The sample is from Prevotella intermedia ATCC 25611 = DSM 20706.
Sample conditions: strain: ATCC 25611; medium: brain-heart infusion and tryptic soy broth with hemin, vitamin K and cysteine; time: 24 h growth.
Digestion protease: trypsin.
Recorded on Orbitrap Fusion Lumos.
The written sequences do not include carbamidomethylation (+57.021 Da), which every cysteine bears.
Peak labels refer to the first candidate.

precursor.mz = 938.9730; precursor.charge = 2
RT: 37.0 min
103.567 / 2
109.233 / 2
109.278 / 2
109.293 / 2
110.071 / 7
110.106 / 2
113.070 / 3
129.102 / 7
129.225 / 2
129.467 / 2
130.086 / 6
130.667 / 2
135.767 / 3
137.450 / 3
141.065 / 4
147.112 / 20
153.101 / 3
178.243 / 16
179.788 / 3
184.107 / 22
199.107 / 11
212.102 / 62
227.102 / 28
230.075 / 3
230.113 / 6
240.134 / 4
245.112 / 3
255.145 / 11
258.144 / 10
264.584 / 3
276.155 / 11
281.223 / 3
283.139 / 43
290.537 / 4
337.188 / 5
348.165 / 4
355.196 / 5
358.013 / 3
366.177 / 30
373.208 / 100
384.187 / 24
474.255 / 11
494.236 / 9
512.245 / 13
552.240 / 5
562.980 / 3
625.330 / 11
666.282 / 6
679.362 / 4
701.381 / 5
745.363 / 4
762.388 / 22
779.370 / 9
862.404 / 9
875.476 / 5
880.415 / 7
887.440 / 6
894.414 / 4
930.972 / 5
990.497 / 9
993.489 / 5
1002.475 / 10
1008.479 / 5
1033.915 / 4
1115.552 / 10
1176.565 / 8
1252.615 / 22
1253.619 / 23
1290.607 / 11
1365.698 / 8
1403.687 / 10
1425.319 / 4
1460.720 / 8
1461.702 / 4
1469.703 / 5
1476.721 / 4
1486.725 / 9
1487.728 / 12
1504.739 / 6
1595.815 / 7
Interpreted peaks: 147.112: y1, 276.155: y2, 373.208: y3, 474.255: y4, 701.381: y6, 887.440: y8, 1002.475: y9, 1115.552: y10, 1252.615: y11, 1365.698: y12, 141.065: b1, 212.102: b2, 283.139: b3, 384.187: b4, 512.245: b5, 625.330: b6, 762.388: b7, 875.476: b8, 990.497: b9, 1176.565: b11, 1290.607: b12, 1403.687: b13, 1504.739: b14, 129.102: y1-18, 130.086: y1-17, 258.144: y2-18, 355.196: y3-18, 1476.721: y13-17, 366.177: b4-18, 494.236: b5-18, 745.363: b7-17, 1486.725: b14-18, 113.070: a1, 184.107: a2, 255.145: a3, 199.107: internal TP, 227.102: internal PE, 230.075: internal DN, 230.113: internal TQ, 110.071: imm H, 1253.619: y11+i, 1487.728: b14-18+i
Peptide: (+26)-NAATQIHLDADNLTPEK, highly likely
Modified residues: an acetaldehyde adduct on the N-terminus; Intensity explained: 79%; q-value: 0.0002; Neutral mass: 1875.931 Da